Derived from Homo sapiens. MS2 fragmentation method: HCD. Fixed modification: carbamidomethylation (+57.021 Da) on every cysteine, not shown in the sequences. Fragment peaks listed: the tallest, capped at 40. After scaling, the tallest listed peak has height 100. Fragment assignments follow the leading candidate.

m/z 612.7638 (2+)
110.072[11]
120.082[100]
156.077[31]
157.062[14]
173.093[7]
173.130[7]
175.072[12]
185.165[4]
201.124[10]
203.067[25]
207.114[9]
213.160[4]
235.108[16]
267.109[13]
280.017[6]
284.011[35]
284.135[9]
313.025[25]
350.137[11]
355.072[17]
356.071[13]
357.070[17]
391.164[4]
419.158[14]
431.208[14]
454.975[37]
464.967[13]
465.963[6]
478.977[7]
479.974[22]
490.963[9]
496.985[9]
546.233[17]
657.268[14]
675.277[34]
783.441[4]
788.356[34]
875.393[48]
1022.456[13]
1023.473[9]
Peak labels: y1 (156.077); y2 (284.135); y3 (431.208); y4 (546.233); y5 (675.277); y6 (788.356); y7 (875.393); y8 (1022.456); b2 (203.067); b3 (350.137); y2-NH3 (267.109); y5-H2O (657.268); b4-H2O (419.158); a2 (175.072); internal SL-CO (173.130); internal SL (201.124); internal FS-CO (207.114); internal FS (235.108); internal DFQ (391.164); Imm-H (110.072); Imm-F (120.082)
Peptide candidates:
1. SN[Deamidated]FSLEDFQH - almost certain
Modified residues: deamidation on N2
Formula: C54H73N13O20
Source protein: 3-keto-steroid reductase/17-beta-hydroxysteroid dehydrogenase 7 (HSD17B7, P56937)
Protein positions: 177-186
Observed mass: 1223.513 Da
Order taken from the database: S1-N2